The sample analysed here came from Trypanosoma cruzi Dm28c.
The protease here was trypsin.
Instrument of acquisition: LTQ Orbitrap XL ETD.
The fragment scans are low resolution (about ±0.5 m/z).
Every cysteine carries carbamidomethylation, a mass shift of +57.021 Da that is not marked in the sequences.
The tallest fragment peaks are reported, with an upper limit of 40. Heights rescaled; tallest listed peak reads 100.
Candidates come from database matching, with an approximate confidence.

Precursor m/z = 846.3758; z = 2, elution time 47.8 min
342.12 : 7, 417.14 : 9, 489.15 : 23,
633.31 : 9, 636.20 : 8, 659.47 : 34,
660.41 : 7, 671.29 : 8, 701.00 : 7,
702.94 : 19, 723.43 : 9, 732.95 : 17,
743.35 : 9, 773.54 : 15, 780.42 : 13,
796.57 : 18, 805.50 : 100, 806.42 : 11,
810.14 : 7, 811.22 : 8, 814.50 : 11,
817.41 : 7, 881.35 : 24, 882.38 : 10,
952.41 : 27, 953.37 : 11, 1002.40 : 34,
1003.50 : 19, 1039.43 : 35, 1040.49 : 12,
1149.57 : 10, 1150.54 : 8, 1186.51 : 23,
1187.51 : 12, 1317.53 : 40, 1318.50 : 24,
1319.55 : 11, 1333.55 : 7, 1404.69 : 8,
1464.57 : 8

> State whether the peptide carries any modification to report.
Yes, oxidation on M4 and oxidation on M9.

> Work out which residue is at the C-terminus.
It is arginine (R).

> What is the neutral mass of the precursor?
Multiplying (m/z − 1.00728) by 2 gives a neutral mass of 1690.737 Da.

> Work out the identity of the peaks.
y9 = 1039.43; y8 = 952.41; y7 = 881.35; y10 = 1186.51; b4-NH3 = 489.15; y12 2+ = 732.95; y13-H2O 2+ = 773.54; y6 = 780.42; y10 iso1 = 1187.51; y9 iso1 = 1040.49; y8 iso1 = 953.37; y7 iso1 = 882.38; y5 = 633.31; y3 = 417.14; b5-NH3 = 636.20; y12 = 1464.57; b7 = 811.22; b12 = 1404.69; b3-NH3 = 342.12; y11 = 1333.55

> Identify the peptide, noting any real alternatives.
QVMM[+15.9949]FSATM[+15.9949]TDELR - fairly confident / QVM[+15.9949]MFSATM[+15.9949]TDELR - doubtful
The doubt is over which residue is modified.